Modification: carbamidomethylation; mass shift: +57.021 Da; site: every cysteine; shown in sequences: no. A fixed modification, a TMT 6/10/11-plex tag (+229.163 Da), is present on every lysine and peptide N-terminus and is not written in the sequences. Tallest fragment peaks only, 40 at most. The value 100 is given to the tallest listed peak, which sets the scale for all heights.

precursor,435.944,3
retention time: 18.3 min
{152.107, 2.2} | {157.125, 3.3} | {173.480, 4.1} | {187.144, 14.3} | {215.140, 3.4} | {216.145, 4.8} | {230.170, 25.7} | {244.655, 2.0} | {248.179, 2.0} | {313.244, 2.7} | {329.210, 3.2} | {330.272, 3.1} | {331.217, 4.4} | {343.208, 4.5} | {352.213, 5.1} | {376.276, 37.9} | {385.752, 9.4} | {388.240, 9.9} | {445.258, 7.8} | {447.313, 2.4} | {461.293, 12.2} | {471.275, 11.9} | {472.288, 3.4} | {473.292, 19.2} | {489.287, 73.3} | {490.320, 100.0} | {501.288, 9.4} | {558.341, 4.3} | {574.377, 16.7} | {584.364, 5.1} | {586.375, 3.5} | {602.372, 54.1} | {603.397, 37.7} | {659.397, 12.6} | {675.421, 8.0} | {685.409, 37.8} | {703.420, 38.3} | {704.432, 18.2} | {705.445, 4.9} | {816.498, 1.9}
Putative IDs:
1. TGTLTLNK | almost certain, 99%
Modifications: only the fixed ones
Calculated monoisotopic mass: 1304.8069 Da
Matched intensity: 82%
Order not fixed by the main ion series: none
Ion assignments:
y1: 376.28
y2: 490.32
y3: 603.40
b1: 331.22
b2: 388.24
b3: 489.29
b4: 602.37
b5: 703.42
b6: 816.50
y2-NH3: 473.29
y3-NH3: 586.38
b3-H2O: 471.28
b4-H2O: 584.36
b5-H2O: 685.41
a3: 461.29
a4: 574.38
a5: 675.42
internal-TL-CO: 187.14
internal-TL: 215.14
whole tag: 230.17

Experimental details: The sample originates from Chlamydomonas reinhardtii. Sample conditions: material: extracellular vesicles from culture medium. Digested with trypsin. The measurements used Orbitrap Fusion as the mass spectrometer and HCD for fragmentation.